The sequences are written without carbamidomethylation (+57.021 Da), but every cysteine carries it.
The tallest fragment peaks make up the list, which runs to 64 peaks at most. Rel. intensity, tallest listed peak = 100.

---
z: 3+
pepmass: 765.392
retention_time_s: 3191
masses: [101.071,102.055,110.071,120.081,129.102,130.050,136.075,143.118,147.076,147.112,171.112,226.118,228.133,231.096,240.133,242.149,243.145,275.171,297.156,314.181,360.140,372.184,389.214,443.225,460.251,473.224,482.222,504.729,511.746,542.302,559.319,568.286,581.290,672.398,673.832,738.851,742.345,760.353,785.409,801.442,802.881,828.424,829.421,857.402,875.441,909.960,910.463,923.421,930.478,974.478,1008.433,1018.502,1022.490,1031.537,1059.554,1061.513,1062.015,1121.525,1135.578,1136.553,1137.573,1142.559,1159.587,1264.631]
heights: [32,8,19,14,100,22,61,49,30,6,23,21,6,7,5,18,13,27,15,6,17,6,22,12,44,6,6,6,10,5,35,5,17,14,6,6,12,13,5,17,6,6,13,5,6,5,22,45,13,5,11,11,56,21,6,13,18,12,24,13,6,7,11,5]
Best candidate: KQGGSQSSYVLQTEELVANKQ
Reliability: 99%
Lower-ranked matches: n/a
Formula: C97H160N28O36 | Intensity explained: 71% | Cleavages seen: 14 of 20 | Source protein: Semenogelin-1 (SEMG1, P04279) | Protein positions: 186-206 | Order not shown by the fragments: K1-G3, G4-S8
Ions assigned: 101.071 is Imm-Q; 102.055 is Imm-E; 120.081 is b(2)-18^2; 130.050 is y(1)-17; 136.075 is Imm-Y; 143.118 is int(VA-28); 147.076 is y(1); 171.112 is int(VA); 231.096 is int(TE); 240.133 is b(2)-17; 242.149 is int(LQ); 243.145 is int(NK); 275.171 is y(2); 297.156 is b(3)-17; 314.181 is b(3); 360.140 is int(TEE); 372.184 is y(3)-17; 389.214 is y(3); 443.225 is y(4)-17; 460.251 is y(4); 473.224 is int(TEEL); 511.746 is b(10)^2; 542.302 is y(5)-17; 559.319 is y(5); 568.286 is b(11)^2; 672.398 is y(6); 673.832 is b(13)-18^2; 738.851 is b(14)-17^2; 742.345 is b(8)-18; 760.353 is b(8); 801.442 is y(7); 802.881 is b(15)-18^2; 909.960 is y(16)-18^2; 910.463 is y(16)-17^2; 923.421 is b(9); 930.478 is y(8); 1022.490 is b(10); 1031.537 is y(9); 1135.578 is b(11); 1142.559 is y(10)-17; 1159.587 is y(10)

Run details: In terms of species, the sample is from Homo sapiens. Conditions of this sample: material: ejaculated spermatozoa. MS2 fragmentation method: HCD.